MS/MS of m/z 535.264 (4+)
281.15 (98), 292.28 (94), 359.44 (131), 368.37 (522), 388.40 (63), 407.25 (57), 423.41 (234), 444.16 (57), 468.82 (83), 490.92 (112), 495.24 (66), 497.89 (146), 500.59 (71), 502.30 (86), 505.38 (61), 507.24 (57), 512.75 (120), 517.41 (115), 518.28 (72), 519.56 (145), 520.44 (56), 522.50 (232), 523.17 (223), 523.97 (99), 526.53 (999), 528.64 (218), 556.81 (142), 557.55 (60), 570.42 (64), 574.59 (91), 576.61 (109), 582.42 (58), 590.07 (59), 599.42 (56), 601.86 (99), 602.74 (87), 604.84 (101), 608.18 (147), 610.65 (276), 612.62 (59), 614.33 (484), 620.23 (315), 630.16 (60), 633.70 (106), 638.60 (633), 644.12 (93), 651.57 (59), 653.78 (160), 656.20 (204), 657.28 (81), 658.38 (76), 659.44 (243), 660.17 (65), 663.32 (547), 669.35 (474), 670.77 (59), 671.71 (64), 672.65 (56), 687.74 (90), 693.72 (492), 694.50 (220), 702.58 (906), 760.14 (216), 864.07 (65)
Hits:
#1 YKLNTDQYPLHFHSLFD, probability 98%
Intensity explained: 32% | Cleavages seen: 8 of 16 | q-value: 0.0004 | From protein: NADH dehydrogenase [ubiquinone] 1 alpha subcomplex subunit 8 (CGI_10012428, K1RNS1) | Residues: 120-136 | Neutral mass: 2137.027 Da | Residues the ladder does not order: Y1-K2, L3-T5, P9-H11, F12-L15
Assignments: 281.15 = y2, 292.28 = b2, 368.37 = b6^2+, 468.82 = y11^3+, 502.30 = b4-17, 556.81 = y9^2+, 620.23 = b5 or b15^3+, 638.60 = y10^2+, 669.35 = b16^3+, 687.74 = b11^2+, 702.58 = y11^2+, 760.14 = y12^2+

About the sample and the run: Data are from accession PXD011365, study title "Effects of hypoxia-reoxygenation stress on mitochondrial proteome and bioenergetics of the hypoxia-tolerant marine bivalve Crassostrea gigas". Sampled organism(s): Magallana gigas. Sample conditions: material: gill mitochondria. The enzyme used for digestion was trypsin. These are CID spectra. Low-resolution MS/MS; allow 0.5 m/z on fragment masses.